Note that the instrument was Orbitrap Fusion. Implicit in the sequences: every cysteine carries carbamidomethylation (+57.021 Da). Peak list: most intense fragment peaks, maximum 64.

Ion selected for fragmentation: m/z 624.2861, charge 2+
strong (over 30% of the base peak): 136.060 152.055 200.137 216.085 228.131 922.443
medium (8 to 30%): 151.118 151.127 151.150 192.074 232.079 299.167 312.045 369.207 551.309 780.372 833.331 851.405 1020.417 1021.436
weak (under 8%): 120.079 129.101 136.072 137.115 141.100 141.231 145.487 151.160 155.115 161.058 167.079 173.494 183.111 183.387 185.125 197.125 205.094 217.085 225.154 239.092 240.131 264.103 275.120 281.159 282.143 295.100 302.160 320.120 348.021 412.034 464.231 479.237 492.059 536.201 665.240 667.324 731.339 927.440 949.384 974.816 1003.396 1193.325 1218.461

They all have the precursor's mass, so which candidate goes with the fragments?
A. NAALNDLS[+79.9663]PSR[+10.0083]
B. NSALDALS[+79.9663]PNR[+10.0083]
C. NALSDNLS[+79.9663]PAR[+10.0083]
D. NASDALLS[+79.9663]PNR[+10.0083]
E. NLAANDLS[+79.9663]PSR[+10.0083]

(E)
Matching the b and y ions to the spectrum gives 3 for A, 3 for B, 3 for C, 3 for D and 7 for E.

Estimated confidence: almost certain
Fragment matches:
m/z 185.125: y1
m/z 369.207: y3
m/z 536.201: y4
m/z 949.384: y8
m/z 1020.417: y9
m/z 228.131: b2
m/z 299.167: b3
m/z 551.309: y5-H3PO4
m/z 780.372: y7-H3PO4
m/z 851.405: y8-H3PO4
m/z 922.443: y9-H3PO4
m/z 1003.396: y9-NH3
m/z 281.159: b3-H2O
m/z 282.143: b3-NH3
m/z 200.137: a2
m/z 1021.436: y9 M+1